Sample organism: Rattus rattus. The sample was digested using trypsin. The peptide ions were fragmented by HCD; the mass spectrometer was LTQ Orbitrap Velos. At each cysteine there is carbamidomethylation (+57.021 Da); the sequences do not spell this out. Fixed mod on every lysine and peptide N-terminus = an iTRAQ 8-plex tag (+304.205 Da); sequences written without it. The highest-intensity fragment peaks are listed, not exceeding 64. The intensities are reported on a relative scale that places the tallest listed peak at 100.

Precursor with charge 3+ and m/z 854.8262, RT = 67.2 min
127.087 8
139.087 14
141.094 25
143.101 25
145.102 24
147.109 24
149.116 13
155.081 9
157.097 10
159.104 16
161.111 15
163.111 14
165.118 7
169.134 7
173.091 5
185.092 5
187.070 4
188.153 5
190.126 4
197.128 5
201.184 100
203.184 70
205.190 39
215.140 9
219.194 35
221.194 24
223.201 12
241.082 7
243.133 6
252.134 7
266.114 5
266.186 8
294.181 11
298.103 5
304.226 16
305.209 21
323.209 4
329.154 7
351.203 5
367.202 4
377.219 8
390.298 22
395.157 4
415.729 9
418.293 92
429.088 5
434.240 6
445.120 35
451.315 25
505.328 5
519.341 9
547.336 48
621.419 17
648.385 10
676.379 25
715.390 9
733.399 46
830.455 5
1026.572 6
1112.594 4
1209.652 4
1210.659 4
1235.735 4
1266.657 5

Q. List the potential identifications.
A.
  LEEGPPVTTVLTREDGLK 0.99

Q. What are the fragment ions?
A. [(252.13, "int. GPP"), (294.18, "int. PPV"), (305.21, "cleaved tag"), (351.20, "int. GPPV"), (390.30, "a1"), (418.29, "b1"), (451.32, "y1"), (519.34, "a2"), (547.34, "b2"), (621.42, "y3"), (648.39, "a3"), (676.38, "b3"), (715.39, "b4-H2O"), (733.40, "b4"), (830.46, "b5"), (1026.57, "b7"), (1210.66, "b9-H2O"), (1235.74, "y8")]

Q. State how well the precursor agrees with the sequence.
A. Error +1.6 ppm vs. calculated m/z 854.8248.

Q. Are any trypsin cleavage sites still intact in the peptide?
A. Yes; the enzyme missed 1, after R13.

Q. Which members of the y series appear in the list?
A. y1, y3 and y8.